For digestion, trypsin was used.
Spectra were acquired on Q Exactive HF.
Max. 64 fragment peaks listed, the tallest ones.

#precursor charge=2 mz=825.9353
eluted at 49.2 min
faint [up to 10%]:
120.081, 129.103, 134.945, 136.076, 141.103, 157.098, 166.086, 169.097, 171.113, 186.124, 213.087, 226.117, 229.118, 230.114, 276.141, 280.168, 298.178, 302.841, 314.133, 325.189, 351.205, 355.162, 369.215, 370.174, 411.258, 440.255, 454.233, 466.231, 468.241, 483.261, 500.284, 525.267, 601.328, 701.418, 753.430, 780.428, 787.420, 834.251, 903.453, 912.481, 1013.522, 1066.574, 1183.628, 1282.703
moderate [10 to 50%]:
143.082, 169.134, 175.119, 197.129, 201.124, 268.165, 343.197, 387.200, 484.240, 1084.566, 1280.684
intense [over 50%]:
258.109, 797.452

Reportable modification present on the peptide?
No, none.

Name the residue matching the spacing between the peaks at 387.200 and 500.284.
The step is 113.084; leucine or isoleucine (L/I) has residue mass 113.084 and matches it.

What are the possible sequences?
* AADIPVATDPVTLPDR, probability 99%

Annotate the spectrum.
175.119 = y1, 387.200 = y3, 500.284 = y4, 601.328 = y5, 797.452 = y7, 912.481 = y8, 1013.522 = y9, 1084.566 = y10, 1183.628 = y11, 1280.684 = y12, 143.082 = b2, 258.109 = b3, 468.241 = b5, 370.174 = y3-NH3, 483.261 = y4-NH3, 780.428 = y7-NH3, 230.114 = a3, 169.134 = int(PV-CO), 171.113 = int(VA), 197.129 = int(PV), 201.124 = int(VT), 213.087 = int(DP), 229.118 = int(DI), 268.165 = int(PVA), 280.168 = int(PVT-H2O), 298.178 = int(PVT), 314.133 = int(TDP), 369.215 = int(PVAT), 411.258 = int(PVTL), 484.240 = int(PVATD)

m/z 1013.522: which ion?
The ion y9 accounts for m/z 1013.522: the last 9 residues (TDPVTLPDR), charge 1+.

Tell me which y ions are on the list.
y1, y3, y4, y5, y7, y8, y9, y10, y11 and y12.